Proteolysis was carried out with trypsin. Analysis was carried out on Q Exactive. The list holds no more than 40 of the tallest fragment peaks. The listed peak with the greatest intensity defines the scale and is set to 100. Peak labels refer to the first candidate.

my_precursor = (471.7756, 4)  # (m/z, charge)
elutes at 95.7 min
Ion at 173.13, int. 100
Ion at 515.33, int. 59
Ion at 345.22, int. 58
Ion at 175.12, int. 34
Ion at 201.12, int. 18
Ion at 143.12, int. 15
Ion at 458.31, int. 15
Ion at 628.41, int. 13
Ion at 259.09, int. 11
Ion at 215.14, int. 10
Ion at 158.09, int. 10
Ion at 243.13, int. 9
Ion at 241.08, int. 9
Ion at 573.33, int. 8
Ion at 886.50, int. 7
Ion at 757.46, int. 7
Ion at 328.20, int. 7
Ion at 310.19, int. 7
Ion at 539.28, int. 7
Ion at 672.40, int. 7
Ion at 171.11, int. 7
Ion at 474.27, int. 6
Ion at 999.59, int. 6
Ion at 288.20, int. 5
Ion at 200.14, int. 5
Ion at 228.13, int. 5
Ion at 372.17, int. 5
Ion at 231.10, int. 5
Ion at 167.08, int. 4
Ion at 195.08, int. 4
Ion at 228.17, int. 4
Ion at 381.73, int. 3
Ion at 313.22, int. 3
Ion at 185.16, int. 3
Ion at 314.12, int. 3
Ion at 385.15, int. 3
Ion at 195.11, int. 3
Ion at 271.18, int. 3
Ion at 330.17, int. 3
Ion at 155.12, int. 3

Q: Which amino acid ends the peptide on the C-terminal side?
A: Arginine, written R.

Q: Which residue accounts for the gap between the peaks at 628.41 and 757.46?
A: The interval measures 129.05 and matches glutamate (E), residue mass 129.04.

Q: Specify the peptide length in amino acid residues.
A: 17 residues.

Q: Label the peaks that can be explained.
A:
175.12  y1
288.20  y2
345.22  y3
458.31  y4
515.33  y5
628.41  y6
757.46  y7
886.50  y8
999.59  y9
201.12  b2
330.17  b3
158.09  y1-NH3
271.18  y2-NH3
328.20  y3-NH3
173.13  a2
143.12  internal LG-CO
171.11  internal LG
200.14  internal KA
215.14  internal LE-CO
228.13  internal GLG
228.17  internal VK
231.10  internal EE-CO
241.08  internal EE-H2O
243.13  internal LE
259.09  internal EE
313.22  internal AKL
372.17  internal LEE

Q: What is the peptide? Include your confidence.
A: SLEEVKAKLEELGLGLR (confident, 99%)

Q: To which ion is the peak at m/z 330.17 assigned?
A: The signal at m/z 330.17 corresponds to b3, namely the first 3 residues (SLE), charge 1+.

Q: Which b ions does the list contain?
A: b2 and b3.